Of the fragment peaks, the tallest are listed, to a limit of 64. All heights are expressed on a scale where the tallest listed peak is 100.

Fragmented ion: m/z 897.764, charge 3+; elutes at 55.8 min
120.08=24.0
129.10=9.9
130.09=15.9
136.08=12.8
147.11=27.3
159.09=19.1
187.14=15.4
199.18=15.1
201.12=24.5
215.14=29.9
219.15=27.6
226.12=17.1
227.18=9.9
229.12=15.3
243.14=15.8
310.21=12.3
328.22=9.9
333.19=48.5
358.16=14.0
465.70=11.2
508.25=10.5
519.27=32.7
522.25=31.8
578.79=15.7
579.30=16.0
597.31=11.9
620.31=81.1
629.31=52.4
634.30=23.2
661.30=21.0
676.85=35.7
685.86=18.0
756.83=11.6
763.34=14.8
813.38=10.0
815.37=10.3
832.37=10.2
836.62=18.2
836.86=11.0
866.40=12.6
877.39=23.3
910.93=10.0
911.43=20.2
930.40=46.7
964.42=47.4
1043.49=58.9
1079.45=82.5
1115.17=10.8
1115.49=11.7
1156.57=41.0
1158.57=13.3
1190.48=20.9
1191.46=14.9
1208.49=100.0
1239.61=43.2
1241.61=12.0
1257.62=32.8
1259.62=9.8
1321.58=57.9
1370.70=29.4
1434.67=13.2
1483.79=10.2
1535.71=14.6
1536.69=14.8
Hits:
1. DLEM[Oxidation]RPGDIITLLEDSNEDWWK: 99%
PTMs: oxidation on M4
Molecular formula: C118H179N29O41S
Calculated mass: 2690.2534 Da
Intensity explained: 82%
Bonds covered: 18 of 21
Protein match: SH3 and cysteine-rich domain-containing protein (STAC, Q99469)
Taxon: Homo sapiens
Observed mass: 2690.270 Da
Order not shown by the fragments: D1-L2, M4-R5, P6-G7
Ions assigned:
120.08=24.0 "?"
129.10=9.9 "y1-H2O"
130.09=15.9 "y1-NH3"
136.08=12.8 "?"
147.11=27.3 "y1"
159.09=19.1 "imm. W"
187.14=15.4 "int. IT-CO"
199.18=15.1 "int. II-CO"
201.12=24.5 "a2"
215.14=29.9 "int. IT"
219.15=27.6 "?"
226.12=17.1 "?"
227.18=9.9 "int. II"
229.12=15.3 "b2"
243.14=15.8 "int. LE"
310.21=12.3 "int. IIT-H2O"
328.22=9.9 "int. IIT"
333.19=48.5 "y2"
358.16=14.0 "b3"
465.70=11.2 "b8^2+"
508.25=10.5 "?"
519.27=32.7 "y3"
522.25=31.8 "b9^2+"
578.79=15.7 "b10^2+"
579.30=16.0 "?"
597.31=11.9 "?"
620.31=81.1 "b11-H2O^2+"
629.31=52.4 "b11^2+"
634.30=23.2 "y4"
661.30=21.0 "b5"
676.85=35.7 "b12-H2O^2+"
685.86=18.0 "b12^2+"
756.83=11.6 "?"
763.34=14.8 "y5"
813.38=10.0 "?"
815.37=10.3 "b7"
832.37=10.2 "?"
836.62=18.2 "?"
836.86=11.0 "?"
866.40=12.6 "?"
877.39=23.3 "y6"
910.93=10.0 "?"
911.43=20.2 "?"
930.40=46.7 "b8"
964.42=47.4 "y7"
1043.49=58.9 "b9"
1079.45=82.5 "y8"
1115.17=10.8 "?"
1115.49=11.7 "?"
1156.57=41.0 "b10"
1158.57=13.3 "y19-H2O^2+"
1190.48=20.9 "y9-H2O"
1191.46=14.9 "y9-NH3"
1208.49=100.0 "y9"
1239.61=43.2 "b11-H2O"
1241.61=12.0 "?"
1257.62=32.8 "b11"
1259.62=9.8 "?"
1321.58=57.9 "y10"
1370.70=29.4 "b12"
1434.67=13.2 "y11"
1483.79=10.2 "b13"
1535.71=14.6 "y12"
1536.69=14.8 "?"

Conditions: Sample from Homo sapiens. Fragmentation was done with HCD.